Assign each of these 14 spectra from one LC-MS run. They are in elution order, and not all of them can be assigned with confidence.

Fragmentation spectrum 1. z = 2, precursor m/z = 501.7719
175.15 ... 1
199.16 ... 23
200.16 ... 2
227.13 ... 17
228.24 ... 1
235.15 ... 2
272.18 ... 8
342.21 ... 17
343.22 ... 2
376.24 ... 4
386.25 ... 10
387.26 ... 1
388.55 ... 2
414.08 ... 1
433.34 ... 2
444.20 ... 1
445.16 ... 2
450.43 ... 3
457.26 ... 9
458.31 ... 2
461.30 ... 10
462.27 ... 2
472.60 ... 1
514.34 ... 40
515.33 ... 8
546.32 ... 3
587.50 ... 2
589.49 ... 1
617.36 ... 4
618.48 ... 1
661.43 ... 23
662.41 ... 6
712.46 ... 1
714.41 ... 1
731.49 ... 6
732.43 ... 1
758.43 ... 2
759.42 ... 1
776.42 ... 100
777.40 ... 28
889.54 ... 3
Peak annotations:
y7+ 776.42
y5+ 514.34
y7+ M+1 777.40
y6+ 661.43
a2+ 199.16
b2+ 227.13
b3+ 342.21
a4+ 461.30
y3+ 386.25
y4+ 457.26
y5+ M+1 515.33
y2+ 272.18
y6+ M+1 662.41
b7+ 731.49
b6+ 617.36
b5+ 546.32
y8+ 889.54
y8++ 445.16
y4+ M+1 458.31
b6+ M+1 618.48
b7+ M+1 732.43
y3+ M+1 387.26
y1+ 175.15
Hits: {"LIDFGANPR": "almost certain, 99%"}
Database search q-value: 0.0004; Observed mass: 1001.529 Da; Order not shown by the fragments: none

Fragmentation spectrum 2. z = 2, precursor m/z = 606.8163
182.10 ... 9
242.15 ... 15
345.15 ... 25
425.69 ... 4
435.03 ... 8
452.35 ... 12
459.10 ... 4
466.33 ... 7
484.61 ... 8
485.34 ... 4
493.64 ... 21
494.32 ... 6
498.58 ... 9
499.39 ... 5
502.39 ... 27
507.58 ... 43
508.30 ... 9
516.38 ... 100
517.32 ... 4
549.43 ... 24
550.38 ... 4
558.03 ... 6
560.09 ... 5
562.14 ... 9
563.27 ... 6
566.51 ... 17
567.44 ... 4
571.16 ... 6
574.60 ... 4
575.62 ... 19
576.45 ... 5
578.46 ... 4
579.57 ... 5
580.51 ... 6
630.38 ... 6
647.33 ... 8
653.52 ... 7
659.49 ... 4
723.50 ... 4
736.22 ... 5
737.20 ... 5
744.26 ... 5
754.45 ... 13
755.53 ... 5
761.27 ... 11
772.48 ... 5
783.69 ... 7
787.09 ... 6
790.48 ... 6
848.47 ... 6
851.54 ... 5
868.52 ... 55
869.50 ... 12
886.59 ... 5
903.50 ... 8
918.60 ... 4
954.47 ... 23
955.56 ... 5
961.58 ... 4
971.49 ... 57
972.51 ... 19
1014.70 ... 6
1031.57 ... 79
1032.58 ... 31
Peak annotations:
b9++ 516.38
b9+ 1031.57
y8+ 971.49
b8+ 868.52
b9+ M+1 1032.58
y2+ 345.15
b5-NH3+ 549.43
y8-NH3+ 954.47
y8+ M+1 972.51
b5+ 566.51
b2+ 242.15
b7+ 754.45
b8+ M+1 869.50
b4+ 452.35
y6+ 761.27
y1+ 182.10
b8++ 435.03
y5+ 647.33
b6+ 653.52
y6-NH3+ 744.26
y8-NH3+ M+1 955.56
b7+ M+1 755.53
b8-NH3+ 851.54
b5+ M+1 567.44
y3+ 459.10
b5-NH3+ M+1 550.38
Hits: {"KLPLNSTNYY": "almost certain, 99%"}
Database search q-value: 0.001; Observed mass: 1211.618 Da; Order not shown by the fragments: K1-L2, P3-L4

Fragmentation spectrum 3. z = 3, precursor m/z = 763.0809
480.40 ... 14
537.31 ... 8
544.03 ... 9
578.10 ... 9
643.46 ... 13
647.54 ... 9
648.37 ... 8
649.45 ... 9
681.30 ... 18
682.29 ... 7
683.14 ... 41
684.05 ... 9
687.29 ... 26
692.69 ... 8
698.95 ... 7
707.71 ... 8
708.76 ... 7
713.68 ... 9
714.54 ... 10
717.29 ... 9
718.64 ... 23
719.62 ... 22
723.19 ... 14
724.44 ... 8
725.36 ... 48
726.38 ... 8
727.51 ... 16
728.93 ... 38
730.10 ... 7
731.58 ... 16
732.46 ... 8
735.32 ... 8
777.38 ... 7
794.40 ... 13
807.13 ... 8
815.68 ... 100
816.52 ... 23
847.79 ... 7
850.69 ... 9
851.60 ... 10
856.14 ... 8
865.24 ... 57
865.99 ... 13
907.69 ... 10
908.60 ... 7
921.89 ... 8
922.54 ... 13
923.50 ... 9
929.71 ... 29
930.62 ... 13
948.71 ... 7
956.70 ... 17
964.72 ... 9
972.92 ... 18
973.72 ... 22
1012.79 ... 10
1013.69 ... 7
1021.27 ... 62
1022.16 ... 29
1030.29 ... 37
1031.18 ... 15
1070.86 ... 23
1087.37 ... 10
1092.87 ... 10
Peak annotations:
y15++ 815.68
b19++ 1021.27
y16++ 865.24
y20+++ 725.36
y12++ 683.14
y19++ 1030.29
y17++ 929.71
y13++ 718.64
b20++ 1070.86
b18++ 956.70
b7+ 794.40
b9+ 922.54
y6+ 643.46
y20++ 1087.37
b9+ M+1 923.50
y10++ 578.10
b7-NH3+ 777.38
Hits: {"INNSEVHGAPIRIEIGPNEVK via the M+1 peak": "almost certain, 98%"}
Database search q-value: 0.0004; Observed mass: 2286.221 Da (M+1 peak); Order not shown by the fragments: N3-S4, P10-I11, R12-I15, G16-N18

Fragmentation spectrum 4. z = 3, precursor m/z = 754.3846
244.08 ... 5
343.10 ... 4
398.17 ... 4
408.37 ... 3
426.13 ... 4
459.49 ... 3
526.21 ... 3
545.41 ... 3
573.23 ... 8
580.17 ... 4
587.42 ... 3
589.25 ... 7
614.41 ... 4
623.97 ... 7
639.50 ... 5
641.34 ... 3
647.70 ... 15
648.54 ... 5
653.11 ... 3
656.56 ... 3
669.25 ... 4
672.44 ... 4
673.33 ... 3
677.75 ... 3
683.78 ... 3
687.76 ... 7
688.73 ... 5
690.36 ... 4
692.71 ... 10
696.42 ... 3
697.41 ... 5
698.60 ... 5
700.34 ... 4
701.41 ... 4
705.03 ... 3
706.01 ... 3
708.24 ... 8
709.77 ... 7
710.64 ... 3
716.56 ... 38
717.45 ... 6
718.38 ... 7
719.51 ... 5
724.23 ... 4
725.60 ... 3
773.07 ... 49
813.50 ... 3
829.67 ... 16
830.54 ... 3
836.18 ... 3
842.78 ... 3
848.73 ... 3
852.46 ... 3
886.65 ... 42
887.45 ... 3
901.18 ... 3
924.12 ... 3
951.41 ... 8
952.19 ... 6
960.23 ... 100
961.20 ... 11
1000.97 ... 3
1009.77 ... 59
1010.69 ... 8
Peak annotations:
y16++ 960.23
y17++ 1009.77
y13++ 773.07
y15++ 886.65
y12++ 716.56
y14++ 829.67
y12-NH3++ 708.24
y10++ 623.97
b2+ 244.08
b3+ 343.10
Hits: {"N(deam)QVFNILGQSQNTPQYRPR": "more likely than not, 65%", "NQ(deam)VFNILGQSQNTPQYRPR": "less likely, 30%"}
Same sequence; the site is what is uncertain.
Observed mass: 2260.132 Da

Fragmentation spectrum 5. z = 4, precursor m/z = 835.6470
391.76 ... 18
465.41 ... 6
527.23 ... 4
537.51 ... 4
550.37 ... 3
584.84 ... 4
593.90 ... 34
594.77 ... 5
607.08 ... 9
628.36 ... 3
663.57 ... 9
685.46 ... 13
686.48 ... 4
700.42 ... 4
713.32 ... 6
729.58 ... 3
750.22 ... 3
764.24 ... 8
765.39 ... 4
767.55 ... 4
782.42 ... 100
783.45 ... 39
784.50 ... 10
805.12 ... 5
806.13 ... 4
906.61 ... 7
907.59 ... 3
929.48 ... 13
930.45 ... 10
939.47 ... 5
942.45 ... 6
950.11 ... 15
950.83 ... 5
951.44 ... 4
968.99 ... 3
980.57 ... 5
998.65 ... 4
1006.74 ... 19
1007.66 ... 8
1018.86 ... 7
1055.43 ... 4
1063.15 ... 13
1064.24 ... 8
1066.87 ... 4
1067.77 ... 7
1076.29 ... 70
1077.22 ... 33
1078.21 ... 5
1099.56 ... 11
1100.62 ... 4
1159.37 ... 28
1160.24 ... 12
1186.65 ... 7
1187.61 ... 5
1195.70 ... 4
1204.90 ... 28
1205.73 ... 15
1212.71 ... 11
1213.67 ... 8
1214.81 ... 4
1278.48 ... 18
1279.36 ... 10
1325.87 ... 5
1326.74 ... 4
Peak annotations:
y7+ 782.42
b20++ 1076.29
y7+ M+1 783.45
y10++ 593.90
b22++ 1204.90
y18++ 1006.74
b23++ 1278.48
y7++ 391.76
y17++ 950.11
y19++ 1063.15
y6+ 685.46
y8+ 929.48
y16++ 906.61
y10+ 1186.65
y8++ 465.41
y10+ M+1 1187.61
b11-H2O+ 1195.70
y4+ 527.23
y6+ M+1 686.48
y5+ 628.36
Hits: {"LTN(deam)ALKDDDLLIISSDHGNDPC(cam)FPGTNHTR via the M+2 peak": "about even, 45%", "LTNALKDDDLLIISSDHGN(deam)DPC(cam)FPGTNHTR via the M+2 peak": "less likely, 35%", "LTNALKDDDLLIISSDHGNDPC(cam)FPGTNHTR via the M+3 peak": "less likely, 10%"}
Either deamidation, or the instrument picked a heavier isotope.
Observed mass: 3338.559 Da (M+2 peak)

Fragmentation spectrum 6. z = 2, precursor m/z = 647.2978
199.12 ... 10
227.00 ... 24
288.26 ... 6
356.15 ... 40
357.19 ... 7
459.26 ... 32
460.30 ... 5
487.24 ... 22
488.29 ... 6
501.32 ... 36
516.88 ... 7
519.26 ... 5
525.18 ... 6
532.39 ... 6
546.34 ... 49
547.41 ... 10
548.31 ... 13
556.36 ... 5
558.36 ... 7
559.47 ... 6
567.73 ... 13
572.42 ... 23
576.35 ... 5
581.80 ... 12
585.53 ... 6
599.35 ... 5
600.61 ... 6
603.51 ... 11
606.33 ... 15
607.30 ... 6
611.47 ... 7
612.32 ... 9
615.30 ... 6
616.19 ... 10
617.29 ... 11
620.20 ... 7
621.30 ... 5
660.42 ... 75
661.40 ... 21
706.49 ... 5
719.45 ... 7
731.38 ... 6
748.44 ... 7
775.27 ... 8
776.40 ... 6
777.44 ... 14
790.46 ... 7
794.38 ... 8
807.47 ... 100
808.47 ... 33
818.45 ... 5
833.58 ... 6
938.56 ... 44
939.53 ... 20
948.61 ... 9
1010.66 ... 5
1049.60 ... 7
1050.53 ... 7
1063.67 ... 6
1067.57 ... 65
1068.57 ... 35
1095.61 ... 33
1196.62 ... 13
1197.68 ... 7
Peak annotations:
y7+ 807.47
y6+ 660.42
y9+ 1067.57
y5+ 546.34
y8+ 938.56
b3+ 356.15
y9+ M+1 1068.57
y7+ M+1 808.47
y4+ 459.26
b2+ 227.00
b4+ 487.24
y6+ M+1 661.40
y8+ M+1 939.53
a5+ 606.33
y10+ 1196.62
b5-NH3+ 617.29
a2+ 199.12
y5+ M+1 547.41
y7-NH3+ 790.46
y9-H2O+ 1049.60
b3+ M+1 357.19
y10+ M+1 1197.68
b6+ 748.44
b4+ M+1 488.29
b6-NH3+ 731.38
y2+ 288.26
y4+ M+1 460.30
b7-NH3+ 818.45
Hits: {"PEEMFNSGNIR": "almost certain, 99%"}
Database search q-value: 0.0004; Observed mass: 1292.581 Da; Order not shown by the fragments: G8-N9, I10-R11

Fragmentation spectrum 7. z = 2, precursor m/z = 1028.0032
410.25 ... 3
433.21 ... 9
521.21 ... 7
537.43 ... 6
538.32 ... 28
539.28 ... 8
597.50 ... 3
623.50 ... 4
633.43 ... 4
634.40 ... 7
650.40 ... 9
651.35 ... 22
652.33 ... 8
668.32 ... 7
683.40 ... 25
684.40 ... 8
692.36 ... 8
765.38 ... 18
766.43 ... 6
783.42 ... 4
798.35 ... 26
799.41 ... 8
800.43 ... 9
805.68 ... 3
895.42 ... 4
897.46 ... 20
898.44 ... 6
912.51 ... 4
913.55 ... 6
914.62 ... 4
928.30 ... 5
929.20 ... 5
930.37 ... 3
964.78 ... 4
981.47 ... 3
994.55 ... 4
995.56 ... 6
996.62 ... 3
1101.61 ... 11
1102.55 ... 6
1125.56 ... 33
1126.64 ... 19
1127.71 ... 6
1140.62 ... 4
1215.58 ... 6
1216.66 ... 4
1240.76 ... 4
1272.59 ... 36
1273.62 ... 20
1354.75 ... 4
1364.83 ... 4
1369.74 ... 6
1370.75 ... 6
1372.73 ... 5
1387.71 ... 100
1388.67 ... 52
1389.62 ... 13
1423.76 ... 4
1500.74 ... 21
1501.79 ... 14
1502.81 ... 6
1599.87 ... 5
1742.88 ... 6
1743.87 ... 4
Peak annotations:
y12+ 1387.71
y12+ M+1 1388.67
y11+ 1272.59
y10+ 1125.56
b5-NH3+ 538.32
y7+ 798.35
y6+ 683.40
b6-NH3+ 651.35
y13+ 1500.74
y8+ 897.46
y11+ M+1 1273.62
y10+ M+1 1126.64
b7-H2O+ 765.38
y13+ M+1 1501.79
y4+ 433.21
b6-H2O+ 650.40
y7+ M+1 799.41
y6+ M+1 684.40
b5-NH3+ M+1 539.28
b6-NH3+ M+1 652.33
b6+ 668.32
y12-H2O+ 1369.74
y12-H2O+ M+1 1370.75
b5-H2O+ 537.43
b8-NH3+ 913.55
y8+ M+1 898.44
y15+ 1742.88
b12+ 1372.73
y9-H2O+ 994.55
b7+ 783.42
b12-H2O+ 1354.75
b10-H2O+ 1140.62
b8-H2O+ 912.51
b11-NH3+ 1240.76
b8-NH3+ M+1 914.62
y15+ M+1 1743.87
b4-NH3+ 410.25
Hits: {"QALNQIN(deam)FIDVDSYGQTK": "almost certain, 99%"}
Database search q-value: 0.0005; Observed mass: 2053.992 Da; Order not shown by the fragments: Q1-L3, N4-Q5, I9-D10, S13-Y14, G15-K18

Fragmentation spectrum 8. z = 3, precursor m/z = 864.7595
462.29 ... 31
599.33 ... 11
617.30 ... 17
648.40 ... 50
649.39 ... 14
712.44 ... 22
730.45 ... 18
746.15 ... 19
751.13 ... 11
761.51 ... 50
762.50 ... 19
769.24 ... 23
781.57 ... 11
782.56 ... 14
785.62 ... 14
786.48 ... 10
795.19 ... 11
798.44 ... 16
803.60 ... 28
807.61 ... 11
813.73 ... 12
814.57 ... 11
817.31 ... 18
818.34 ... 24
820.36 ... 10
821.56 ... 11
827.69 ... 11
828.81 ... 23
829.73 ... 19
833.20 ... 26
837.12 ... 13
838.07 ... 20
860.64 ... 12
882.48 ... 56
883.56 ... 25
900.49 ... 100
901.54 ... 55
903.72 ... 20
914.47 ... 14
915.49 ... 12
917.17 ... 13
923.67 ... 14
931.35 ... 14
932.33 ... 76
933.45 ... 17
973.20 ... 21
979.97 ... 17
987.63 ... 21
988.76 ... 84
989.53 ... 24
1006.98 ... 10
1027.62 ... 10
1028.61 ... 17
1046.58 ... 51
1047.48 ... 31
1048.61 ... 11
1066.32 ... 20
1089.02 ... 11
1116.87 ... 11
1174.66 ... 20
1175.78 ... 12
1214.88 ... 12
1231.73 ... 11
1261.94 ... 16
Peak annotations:
b9+ 900.49
y18++ 988.76
y17++ 932.33
b9-H2O+ 882.48
b9+ M+1 901.54
y9+ 1046.58
y5+ 648.40
y6+ 761.51
y4+ 462.29
y9+ M+1 1047.48
y14++ 803.60
b9-H2O+ M+1 883.56
y8+ 989.53
b19++ 973.20
y16++ 903.72
y10+ 1174.66
y6+ M+1 762.50
y13++ 746.15
b7+ 730.45
b6+ 617.30
y9-H2O+ 1028.61
y5+ M+1 649.39
y7+ 860.64
y10+ M+1 1175.78
b6-H2O+ 599.33
Hits: {"TEGETVLGISN(deam)NN(deam)SQGEVLWTTIK": "less likely, 30%", "TEGETVLGISNN(deam)N(deam)SQGEVLWTTIK": "less likely, 30%", "TEGETVLGISN(deam)N(deam)NSQGEVLWTTIK": "less likely, 25%", "TEGETVLGISNNN(deam)SQ(deam)GEVLWTTIK": "less likely, 5%"}
Same sequence; the site is what is uncertain.
Observed mass: 2591.257 Da

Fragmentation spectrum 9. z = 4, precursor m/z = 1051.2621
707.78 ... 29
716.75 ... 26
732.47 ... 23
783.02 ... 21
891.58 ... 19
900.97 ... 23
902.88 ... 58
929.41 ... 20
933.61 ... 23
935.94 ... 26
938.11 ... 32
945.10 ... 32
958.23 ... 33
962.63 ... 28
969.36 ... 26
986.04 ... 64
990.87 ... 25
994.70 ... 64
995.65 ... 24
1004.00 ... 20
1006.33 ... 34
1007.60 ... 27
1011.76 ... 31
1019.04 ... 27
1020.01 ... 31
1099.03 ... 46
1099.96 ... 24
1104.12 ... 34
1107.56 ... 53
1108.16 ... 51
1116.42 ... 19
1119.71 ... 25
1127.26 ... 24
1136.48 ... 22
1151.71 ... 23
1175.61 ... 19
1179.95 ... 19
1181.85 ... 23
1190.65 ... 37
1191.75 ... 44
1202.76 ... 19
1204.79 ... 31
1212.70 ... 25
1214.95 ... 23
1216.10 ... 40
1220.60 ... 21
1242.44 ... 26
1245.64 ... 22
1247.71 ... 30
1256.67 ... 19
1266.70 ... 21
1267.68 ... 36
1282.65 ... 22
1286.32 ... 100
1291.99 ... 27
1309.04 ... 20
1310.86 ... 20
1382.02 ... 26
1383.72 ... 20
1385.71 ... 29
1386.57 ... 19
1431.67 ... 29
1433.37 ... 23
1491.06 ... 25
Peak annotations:
b20++ 1107.56
b26++ 1385.71
y10+ 1119.71
b6+ 732.47
y27++ 1433.37
b14++ 783.02
y11+ 1220.60
y8+ 891.58
Hits: {"RDLSLFSSGPNYQVSDFATQPSPTSSPN(deam)TNNNFALVSLK": "less likely, 30%", "RDLSLFSSGPN(deam)YQVSDFATQPSPTSSPNTNNNFALVSLK": "less likely, 20%", "RDLSLFSSGPNYQVSDFATQPSPTSSPNTNNNFALVSLK via the M+1 peak": "less likely, 10%", "RDLSLFSSGPNYQVSDFATQPSPTSSPNTNN(deam)NFALVSLK": "less likely, 5%", "another sequence or form": "less likely, 35%"}
Observed mass: 4201.019 Da

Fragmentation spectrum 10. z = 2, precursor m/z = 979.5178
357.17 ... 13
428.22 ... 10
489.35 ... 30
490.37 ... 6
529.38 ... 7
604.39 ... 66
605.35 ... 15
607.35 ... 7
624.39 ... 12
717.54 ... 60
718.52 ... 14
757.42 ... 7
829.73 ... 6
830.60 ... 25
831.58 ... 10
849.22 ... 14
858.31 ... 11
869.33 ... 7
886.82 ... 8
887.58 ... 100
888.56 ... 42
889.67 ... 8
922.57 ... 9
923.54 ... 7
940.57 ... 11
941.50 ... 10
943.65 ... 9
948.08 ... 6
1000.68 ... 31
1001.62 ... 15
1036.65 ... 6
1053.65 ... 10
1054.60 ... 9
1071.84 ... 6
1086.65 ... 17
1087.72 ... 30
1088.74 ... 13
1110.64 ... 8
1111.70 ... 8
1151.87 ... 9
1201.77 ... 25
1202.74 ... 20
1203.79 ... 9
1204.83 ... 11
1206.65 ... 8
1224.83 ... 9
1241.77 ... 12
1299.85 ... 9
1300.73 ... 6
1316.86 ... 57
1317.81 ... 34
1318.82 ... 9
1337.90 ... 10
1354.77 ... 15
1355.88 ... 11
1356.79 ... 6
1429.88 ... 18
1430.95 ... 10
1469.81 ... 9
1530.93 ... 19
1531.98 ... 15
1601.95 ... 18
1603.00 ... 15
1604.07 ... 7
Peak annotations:
y9+ 887.58
y6+ 604.39
y7+ 717.54
y13+ 1316.86
y9+ M+1 888.56
y13+ M+1 1317.81
y10+ 1000.68
y5+ 489.35
y11+ 1087.72
y8+ 830.60
y12+ 1201.77
y12+ M+1 1202.74
y15+ 1530.93
y16+ 1601.95
y14+ 1429.88
y16+ M+1 1603.00
y6+ M+1 605.35
y15+ M+1 1531.98
y10+ M+1 1001.62
b13+ 1354.77
y7+ M+1 718.52
y17-H2O++ 849.22
b3+ 357.17
y11+ M+1 1088.74
b12+ 1241.77
b6-H2O+ 624.39
b13+ M+1 1355.88
y17++ 858.31
b9-H2O+ 940.57
y14+ M+1 1430.95
b10-H2O+ 1053.65
b4+ 428.22
y8+ M+1 831.58
b14+ 1469.81
y18++ 922.57
y13-NH3+ 1299.85
b11-NH3+ 1111.70
b11-H2O+ 1110.64
b7+ 757.42
b5+ 529.38
y13-NH3+ M+1 1300.73
y5+ M+1 490.37
Hits: {"NEIATLDNSLGLIN(deam)GGSLR": "almost certain, 98%"}
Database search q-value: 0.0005; Observed mass: 1957.021 Da; Order not shown by the fragments: G15-R19

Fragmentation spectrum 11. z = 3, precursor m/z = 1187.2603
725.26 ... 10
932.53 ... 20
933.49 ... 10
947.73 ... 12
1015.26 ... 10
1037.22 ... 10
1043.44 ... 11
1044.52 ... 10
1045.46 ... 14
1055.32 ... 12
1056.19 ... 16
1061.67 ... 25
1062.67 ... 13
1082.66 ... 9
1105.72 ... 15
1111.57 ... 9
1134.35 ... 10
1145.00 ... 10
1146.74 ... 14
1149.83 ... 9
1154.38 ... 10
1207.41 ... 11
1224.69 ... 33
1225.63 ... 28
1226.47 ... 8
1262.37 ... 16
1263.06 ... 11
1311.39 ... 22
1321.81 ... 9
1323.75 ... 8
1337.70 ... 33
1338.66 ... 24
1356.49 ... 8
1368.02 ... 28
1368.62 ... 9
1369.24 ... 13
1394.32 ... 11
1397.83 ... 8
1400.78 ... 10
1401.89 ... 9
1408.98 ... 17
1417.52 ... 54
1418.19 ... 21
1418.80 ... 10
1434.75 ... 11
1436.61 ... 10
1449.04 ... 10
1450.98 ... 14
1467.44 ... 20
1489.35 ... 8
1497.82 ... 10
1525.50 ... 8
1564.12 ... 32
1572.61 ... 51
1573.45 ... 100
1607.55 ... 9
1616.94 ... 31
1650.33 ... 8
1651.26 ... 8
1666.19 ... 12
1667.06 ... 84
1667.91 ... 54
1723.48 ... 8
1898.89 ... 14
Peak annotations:
y29++ 1667.06
y24++ 1417.52
y27++ 1572.61
y11+ 1337.70
y10+ 1224.69
y10+ M+1 1225.63
y9+ 1061.67
y11+ M+1 1338.66
y8+ 932.53
y25++ 1467.44
y18++ 1056.19
y21++ 1262.37
y16+ 1898.89
y9+ M+1 1062.67
b19++ 1055.32
b13+ 1449.04
y8+ M+1 933.49
b13++ 725.26
y28-H2O++ 1607.55
y23++ 1368.62
y30++ 1723.48
Hits: {"ILTSPNVVIVFHQPN(deam)C(cam)GAC(cam)ILYENTIDEVNK via the M+1 peak": "about even, 60%", "ILTSPN(deam)VVIVFHQPN(deam)C(cam)GAC(cam)ILYENTIDEVNK": "less likely, 15%", "another sequence or form": "less likely, 25%"}
Either deamidation, or the instrument picked a heavier isotope.
Observed mass: 3558.759 Da (M+1 peak)

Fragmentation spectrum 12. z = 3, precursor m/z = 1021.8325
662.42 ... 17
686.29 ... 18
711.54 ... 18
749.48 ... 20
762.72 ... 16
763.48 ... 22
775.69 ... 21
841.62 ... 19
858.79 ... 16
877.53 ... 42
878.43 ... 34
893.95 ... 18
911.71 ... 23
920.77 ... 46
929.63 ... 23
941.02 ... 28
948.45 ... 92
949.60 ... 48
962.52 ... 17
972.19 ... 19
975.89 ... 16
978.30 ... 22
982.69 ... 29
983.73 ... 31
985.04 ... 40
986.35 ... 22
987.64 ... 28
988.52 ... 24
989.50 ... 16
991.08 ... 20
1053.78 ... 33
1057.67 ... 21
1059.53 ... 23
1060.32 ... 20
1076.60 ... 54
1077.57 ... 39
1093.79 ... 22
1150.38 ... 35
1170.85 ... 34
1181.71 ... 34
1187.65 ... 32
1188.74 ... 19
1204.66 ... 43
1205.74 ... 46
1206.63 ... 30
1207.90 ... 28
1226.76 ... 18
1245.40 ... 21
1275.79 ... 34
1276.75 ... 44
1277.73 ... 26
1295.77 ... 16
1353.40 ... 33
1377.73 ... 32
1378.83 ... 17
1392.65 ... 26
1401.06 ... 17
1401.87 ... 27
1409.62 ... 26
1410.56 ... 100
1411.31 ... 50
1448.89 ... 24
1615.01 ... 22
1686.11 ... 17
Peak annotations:
b27++ 1410.56
y21++ 1076.60
y11+ 1205.74
b18-H2O++ 920.77
y12+ 1276.75
b11+ 1181.71
b10+ 1053.78
y13+ 1377.73
y11+ M+1 1206.63
b9+ 982.69
y12+ M+1 1277.73
y14+ 1448.89
y10-H2O+ 1059.53
b8+ 911.71
b18++ 929.63
y7+ 763.48
b15+ 1615.01
b20++ 1057.67
b17++ 893.95
b6+ 711.54
b16+ 1686.11
y6+ 662.42
y13+ M+1 1378.83
Hits: {"LKLDQIEAAAQSFAQATAQQAN(deam)TSESDPK via the M+1 peak": "more likely than not, 65%", "LKLDQIEAAAQSFAQATAQQ(deam)ANTSESDPK via the M+1 peak": "less likely, 20%", "another sequence or form": "less likely, 15%"}
Observed mass: 3062.476 Da (M+1 peak)

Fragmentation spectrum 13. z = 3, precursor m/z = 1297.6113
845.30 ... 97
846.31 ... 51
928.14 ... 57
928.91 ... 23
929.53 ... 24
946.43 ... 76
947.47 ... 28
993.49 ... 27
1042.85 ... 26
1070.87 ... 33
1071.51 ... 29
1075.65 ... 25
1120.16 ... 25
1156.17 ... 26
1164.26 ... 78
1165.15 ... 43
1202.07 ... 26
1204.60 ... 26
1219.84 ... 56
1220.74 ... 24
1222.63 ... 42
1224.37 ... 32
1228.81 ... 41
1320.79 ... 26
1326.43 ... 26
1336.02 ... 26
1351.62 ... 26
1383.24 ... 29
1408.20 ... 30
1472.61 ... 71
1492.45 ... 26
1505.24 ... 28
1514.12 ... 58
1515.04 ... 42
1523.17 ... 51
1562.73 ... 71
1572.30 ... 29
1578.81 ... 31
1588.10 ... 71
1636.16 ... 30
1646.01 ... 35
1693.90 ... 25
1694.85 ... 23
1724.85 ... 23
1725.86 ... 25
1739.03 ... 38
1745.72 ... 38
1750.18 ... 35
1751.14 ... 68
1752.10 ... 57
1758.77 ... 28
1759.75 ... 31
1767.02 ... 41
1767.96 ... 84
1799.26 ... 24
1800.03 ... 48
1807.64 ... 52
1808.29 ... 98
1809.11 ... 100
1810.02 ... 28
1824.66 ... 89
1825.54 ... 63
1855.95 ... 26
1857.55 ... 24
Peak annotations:
b32++ 1808.29
y7+ 845.30
y32++ 1824.66
y8+ 946.43
b26++ 1472.61
b14+ 1562.73
y27++ 1588.10
b31++ 1751.14
y26++ 1514.12
y15++ 928.14
y7+ M+1 846.31
b27++ 1523.17
y10+ 1222.63
y21++ 1228.81
y30++ 1739.03
b25++ 1408.20
y18++ 1071.51
y26-H2O++ 1505.24
y8+ M+1 947.47
y10-H2O+ or b22-H2O++ 1204.60
y11+ 1351.62
b12+ 1320.79
y23++ 1336.02
y9+ 1075.65
b32-H2O++ 1799.26
Hits: {"KIDGSTNFENLTIESVGN(deam)DFSRLEFETPNEDDQK via the M+1 peak": "more likely than not, 70%", "KIDGSTNFEN(deam)LTIESVGNDFSRLEFETPNEDDQK via the M+1 peak": "less likely, 10%", "KIDGSTN(deam)FENLTIESVGNDFSRLEFETPNEDDQK via the M+1 peak": "less likely, 5%", "KIDGSTNFENLTIESVGNDFSRLEFETPNEDDQK via the M+2 peak": "less likely, 5%"}
Either deamidation, or the instrument picked a heavier isotope.
Observed mass: 3889.812 Da (M+1 peak)

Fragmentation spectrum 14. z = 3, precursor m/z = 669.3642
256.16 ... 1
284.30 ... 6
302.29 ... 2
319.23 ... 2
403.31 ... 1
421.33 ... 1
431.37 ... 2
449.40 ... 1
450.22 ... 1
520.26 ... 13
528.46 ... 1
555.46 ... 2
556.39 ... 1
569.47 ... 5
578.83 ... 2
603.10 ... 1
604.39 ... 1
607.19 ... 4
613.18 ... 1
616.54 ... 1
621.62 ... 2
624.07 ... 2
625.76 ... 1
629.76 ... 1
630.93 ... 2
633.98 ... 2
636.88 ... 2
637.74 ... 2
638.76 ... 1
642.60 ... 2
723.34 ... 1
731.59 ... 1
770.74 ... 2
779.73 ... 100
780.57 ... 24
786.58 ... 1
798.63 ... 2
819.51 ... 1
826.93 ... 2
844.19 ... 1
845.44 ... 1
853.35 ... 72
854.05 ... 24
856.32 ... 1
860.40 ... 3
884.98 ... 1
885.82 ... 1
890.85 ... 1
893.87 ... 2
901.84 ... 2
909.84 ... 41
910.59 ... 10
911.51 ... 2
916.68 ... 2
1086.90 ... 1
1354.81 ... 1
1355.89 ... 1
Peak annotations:
y14++ 779.73
y15++ 853.35
y16++ 909.84
y14+++ 520.26
b3-H2O+ 284.30
y5+ 555.46
b4-H2O+ 431.37
Hits: {"STIFPQFVGLTFLVHN(deam)GK": "highly likely, 85%", "another sequence or form": "less likely, 15%"}
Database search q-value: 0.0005; Observed mass: 2005.071 Da; Order not shown by the fragments: S1-T2, P5-L13, V14-K18

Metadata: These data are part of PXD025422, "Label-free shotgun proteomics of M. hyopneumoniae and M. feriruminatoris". The study covers Mesomycoplasma hyopneumoniae 232 and Mycoplasma feriruminatoris. The proteins underwent trypsin digestion. Instrument used: LTQ Orbitrap Velos. Fragmentation used: CID. Fragments were measured at unit resolution, so match them within 0.5 m/z.